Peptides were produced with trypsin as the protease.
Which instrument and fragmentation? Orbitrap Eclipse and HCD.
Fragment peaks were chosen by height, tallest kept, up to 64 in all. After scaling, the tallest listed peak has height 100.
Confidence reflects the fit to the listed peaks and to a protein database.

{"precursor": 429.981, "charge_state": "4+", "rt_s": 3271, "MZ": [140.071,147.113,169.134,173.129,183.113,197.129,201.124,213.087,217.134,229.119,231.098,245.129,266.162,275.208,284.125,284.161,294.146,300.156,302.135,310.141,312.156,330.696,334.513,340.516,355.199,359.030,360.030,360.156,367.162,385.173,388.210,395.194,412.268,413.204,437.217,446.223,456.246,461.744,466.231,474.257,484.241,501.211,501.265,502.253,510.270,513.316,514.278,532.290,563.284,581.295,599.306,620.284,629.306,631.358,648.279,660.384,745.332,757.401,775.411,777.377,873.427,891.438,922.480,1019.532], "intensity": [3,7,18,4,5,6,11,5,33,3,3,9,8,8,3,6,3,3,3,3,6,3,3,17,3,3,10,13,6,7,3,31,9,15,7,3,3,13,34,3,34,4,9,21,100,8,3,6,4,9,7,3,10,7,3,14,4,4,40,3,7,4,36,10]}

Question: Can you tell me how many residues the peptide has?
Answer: It has 15 residues.

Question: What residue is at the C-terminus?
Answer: It is lysine (K).

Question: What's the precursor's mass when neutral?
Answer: Computed: 1715.895 Da. Method: (m/z − 1.00728) × 4.

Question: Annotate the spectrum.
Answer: y1 (147.11), y2 (275.21), y3 (412.27), y4 (513.32), y5 (660.38), y5^2 (330.70), y6 (775.41), y6^2 (388.21), y7 (922.48), y7^2 (461.74), y8 (1019.53), y8^2 (510.27), y8^3 (340.52), b2 (231.10), b5 (502.25), b6 (599.31), y6-18 (757.40), y8-18^2 (501.27), b2-18 (213.09), b3-18 (312.16), b4-18 (413.20), b5-18 (484.24), b6-18 (581.30), a5 (474.26), internal-PV-28 (169.13), internal-TV-28 (173.13), internal-TV-18 (183.11), internal-PV (197.13), internal-TV (201.12), internal-PF-28 (217.13), internal-PF (245.13), internal-HK (266.16), internal-PFD (360.16), internal-DFTH (501.21), internal-FTHK (514.28), internal-PFDFTH (745.33)

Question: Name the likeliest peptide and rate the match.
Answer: ETVTAPVPFDFTHKK (almost certain, 99%)

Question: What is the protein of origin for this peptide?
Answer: Elongation factor G, mitochondrial (Gfm1, G3I518), residues 527 to 541.

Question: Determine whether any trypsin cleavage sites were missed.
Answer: 1; cleavage was missed after K14.